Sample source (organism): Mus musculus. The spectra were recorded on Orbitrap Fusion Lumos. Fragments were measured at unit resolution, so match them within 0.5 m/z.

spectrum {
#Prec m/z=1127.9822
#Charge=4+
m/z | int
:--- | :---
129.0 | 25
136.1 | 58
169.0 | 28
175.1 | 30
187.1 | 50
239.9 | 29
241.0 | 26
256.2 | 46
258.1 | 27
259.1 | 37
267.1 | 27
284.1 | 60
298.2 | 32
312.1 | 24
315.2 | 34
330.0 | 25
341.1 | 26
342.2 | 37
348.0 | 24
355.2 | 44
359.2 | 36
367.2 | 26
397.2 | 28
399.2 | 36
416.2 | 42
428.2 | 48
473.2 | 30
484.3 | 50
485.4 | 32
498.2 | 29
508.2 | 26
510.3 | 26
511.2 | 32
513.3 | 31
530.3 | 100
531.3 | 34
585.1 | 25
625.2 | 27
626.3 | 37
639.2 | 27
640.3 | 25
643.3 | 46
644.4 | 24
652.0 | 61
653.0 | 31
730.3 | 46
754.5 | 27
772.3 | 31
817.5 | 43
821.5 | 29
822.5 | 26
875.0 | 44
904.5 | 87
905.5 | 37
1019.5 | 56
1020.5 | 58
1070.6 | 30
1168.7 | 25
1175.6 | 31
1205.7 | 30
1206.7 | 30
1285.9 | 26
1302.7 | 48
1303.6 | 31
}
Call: unassigned